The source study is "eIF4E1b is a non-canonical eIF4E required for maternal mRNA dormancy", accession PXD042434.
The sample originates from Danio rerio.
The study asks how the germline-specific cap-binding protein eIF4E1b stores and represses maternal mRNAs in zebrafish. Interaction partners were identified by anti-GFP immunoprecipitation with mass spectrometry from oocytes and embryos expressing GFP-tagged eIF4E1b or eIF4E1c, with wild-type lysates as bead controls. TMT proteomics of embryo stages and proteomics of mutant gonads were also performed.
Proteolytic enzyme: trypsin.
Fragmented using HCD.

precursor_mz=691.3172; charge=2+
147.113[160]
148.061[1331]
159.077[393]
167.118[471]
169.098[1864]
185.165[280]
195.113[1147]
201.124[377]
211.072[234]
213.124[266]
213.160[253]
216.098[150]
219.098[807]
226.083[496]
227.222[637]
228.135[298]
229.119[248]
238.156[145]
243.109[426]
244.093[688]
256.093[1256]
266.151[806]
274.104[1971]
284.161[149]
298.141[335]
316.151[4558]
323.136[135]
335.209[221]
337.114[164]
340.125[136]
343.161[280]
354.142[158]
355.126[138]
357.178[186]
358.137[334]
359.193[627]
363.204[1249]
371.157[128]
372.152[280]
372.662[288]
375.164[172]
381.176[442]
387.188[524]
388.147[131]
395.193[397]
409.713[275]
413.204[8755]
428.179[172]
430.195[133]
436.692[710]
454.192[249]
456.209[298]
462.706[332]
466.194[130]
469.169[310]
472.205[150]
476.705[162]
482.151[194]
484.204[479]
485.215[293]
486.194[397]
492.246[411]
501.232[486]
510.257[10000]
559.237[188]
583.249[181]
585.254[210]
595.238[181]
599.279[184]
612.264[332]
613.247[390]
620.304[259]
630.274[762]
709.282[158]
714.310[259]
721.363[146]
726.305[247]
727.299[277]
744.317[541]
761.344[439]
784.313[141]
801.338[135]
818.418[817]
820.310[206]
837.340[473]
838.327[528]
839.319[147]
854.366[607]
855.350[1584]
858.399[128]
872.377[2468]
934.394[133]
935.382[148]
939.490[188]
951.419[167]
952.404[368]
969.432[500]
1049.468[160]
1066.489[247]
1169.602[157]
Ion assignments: y1 (148.061) | y2 (219.098) | y3 (316.151) | y4 (413.204) | y5 (510.257) | b2 (159.077) | b3 (274.104) | b4 (387.188) | b5 (501.232) | b6 (630.274) | b7 (744.317) | b8 (872.377) | b9 (969.432) | b10 (1066.489) | y3-H2O (298.141) | y4-H2O (395.193) | y5-H2O (492.246) | y6-H2O (620.304) | b3-H2O (256.093) | b5-NH3 (484.204) | b6-H2O (612.264) | b6-NH3 (613.247) | b7-H2O (726.305) | b8-H2O (854.366) | b8-NH3 (855.350) | b9-H2O (951.419) | b9-NH3 (952.404) | a4 (359.193) | internal-PP-CO (167.118) | internal-PA (169.098) | internal-PP (195.113) | internal-DL-CO (201.124) | internal-NE-CO (216.098) | internal-NE-H2O (226.083) | internal-LN (228.135) | internal-DL (229.119) | internal-NQ (243.109) | internal-NE (244.093) | internal-PPA (266.151) | internal-NEN-H2O (340.125) | internal-DLN (343.161) | internal-ENQ-H2O (354.142) | internal-LNE (357.178) | internal-NEN (358.137) | internal-PPPA (363.204) | internal-ENQ (372.152) | internal-SDLN (430.195) | internal-DLNE (472.205) | internal-NENQ (486.194)
Shortlist:
* ASDLNENQPPPAE (secure)
Modifications: none
Monoisotopic mass: 1380.6157 Da
Matched intensity: 80%
Cleavages seen: 11 of 12
From protein: Myosin-10 isoform X1 (myh10, A0A8M3BA62)
Position in protein: 2002-2014
Species: Danio rerio
Observed mass: 1380.620 Da